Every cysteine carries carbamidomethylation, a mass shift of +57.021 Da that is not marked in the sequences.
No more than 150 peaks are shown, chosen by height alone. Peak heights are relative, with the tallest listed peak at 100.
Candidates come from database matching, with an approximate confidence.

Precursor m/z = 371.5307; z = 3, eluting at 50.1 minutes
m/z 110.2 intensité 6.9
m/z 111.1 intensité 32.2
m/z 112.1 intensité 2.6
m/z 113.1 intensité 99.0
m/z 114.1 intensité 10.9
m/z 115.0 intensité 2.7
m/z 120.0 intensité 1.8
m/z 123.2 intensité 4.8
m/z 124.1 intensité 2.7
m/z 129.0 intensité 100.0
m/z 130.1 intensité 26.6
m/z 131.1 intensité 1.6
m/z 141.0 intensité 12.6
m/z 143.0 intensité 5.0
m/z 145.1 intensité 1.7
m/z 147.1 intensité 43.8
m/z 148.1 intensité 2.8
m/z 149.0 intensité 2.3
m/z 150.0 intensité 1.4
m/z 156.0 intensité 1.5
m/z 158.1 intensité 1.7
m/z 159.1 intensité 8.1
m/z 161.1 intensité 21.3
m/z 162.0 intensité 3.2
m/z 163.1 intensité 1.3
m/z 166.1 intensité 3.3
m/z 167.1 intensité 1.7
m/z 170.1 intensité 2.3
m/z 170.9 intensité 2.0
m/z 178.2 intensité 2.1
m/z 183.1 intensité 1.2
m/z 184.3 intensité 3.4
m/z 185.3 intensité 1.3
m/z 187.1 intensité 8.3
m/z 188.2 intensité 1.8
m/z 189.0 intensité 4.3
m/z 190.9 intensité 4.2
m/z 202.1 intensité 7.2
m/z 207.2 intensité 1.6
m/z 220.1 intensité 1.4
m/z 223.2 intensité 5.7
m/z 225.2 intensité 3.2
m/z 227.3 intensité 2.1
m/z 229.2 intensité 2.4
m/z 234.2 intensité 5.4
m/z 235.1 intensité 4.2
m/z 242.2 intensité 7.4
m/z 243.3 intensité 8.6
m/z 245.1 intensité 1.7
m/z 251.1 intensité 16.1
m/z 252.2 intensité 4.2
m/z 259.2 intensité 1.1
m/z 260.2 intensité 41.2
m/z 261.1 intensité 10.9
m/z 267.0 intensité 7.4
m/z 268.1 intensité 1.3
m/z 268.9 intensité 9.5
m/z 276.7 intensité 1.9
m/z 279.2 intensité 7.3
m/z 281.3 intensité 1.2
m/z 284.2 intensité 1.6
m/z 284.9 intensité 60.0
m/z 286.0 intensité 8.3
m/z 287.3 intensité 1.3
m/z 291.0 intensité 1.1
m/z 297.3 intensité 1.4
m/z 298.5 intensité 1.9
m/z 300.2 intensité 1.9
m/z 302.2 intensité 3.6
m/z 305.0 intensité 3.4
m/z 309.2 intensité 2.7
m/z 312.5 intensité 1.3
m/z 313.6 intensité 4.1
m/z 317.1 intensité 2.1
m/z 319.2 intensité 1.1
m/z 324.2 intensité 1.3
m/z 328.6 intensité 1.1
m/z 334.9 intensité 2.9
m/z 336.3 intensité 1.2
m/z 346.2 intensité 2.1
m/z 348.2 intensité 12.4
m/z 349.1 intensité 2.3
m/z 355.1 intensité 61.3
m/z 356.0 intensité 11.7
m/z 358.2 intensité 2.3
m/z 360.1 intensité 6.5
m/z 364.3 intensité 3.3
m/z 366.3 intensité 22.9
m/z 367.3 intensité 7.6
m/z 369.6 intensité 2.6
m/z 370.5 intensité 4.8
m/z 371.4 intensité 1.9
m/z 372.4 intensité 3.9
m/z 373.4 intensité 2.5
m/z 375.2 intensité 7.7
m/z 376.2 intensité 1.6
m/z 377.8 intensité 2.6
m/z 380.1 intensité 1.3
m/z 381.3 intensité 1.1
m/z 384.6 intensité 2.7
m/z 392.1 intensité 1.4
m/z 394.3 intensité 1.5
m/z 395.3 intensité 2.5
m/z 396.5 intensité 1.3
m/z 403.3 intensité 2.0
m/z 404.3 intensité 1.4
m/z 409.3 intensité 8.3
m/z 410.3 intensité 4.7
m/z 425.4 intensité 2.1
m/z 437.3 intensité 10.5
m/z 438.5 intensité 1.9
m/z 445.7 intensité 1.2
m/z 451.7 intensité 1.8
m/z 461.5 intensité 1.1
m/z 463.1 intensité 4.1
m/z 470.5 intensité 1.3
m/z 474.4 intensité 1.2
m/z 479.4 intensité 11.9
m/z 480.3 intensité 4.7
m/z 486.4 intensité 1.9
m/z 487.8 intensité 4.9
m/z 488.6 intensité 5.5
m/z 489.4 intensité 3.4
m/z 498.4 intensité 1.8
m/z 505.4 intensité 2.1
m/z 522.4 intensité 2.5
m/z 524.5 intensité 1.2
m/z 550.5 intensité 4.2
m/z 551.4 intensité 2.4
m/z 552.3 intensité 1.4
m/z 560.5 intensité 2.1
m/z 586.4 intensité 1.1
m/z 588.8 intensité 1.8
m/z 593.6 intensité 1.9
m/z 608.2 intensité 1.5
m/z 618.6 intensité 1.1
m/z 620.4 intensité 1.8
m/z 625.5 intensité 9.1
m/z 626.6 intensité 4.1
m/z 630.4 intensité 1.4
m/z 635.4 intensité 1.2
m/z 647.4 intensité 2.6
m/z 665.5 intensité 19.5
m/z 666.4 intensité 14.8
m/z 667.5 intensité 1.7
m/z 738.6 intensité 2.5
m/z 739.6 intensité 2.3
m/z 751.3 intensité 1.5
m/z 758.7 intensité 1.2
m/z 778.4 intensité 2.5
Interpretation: GMGELHLDIK
Certainty: 99%
Also possible: none in contention
Calculated mass: 1111.5696 Da; Mass error: +0.6 ppm; Backbone bonds with an ion: 3 of 9; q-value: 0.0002; Taxon: Methylorubrum extorquens; Observed mass: 1111.570 Da; Order not shown by the fragments: G1-L5, H6-D8
Assignments: [(147.1, "y1 +K"), (260.2, "y2 +I"), (625.5, "y5 +HLD"), (129.0, "y1-H2O"), (243.3, "y2-NH3"), (161.1, "a2"), (626.6, "y5 isotope")]

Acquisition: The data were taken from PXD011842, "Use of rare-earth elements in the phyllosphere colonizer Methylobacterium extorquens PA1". Sample organism: Methylorubrum extorquens PA1. Cells lysed in 8 M urea by sonication, reduced with TCEP, alkylated with iodoacetamide, trypsin-digested, C18-desalted; nanoLC on a 50 cm EASY-Spray C18 column, Orbitrap Fusion DDA top-speed with HCD and ion-trap MS2. Recorded for this sample: strain: PA1; material: bacterial cells. The proteins were cleaved with trypsin. The instrument in this experiment was Orbitrap Fusion; ions were fragmented by HCD. Low-resolution MS/MS; allow 0.5 m/z on fragment masses.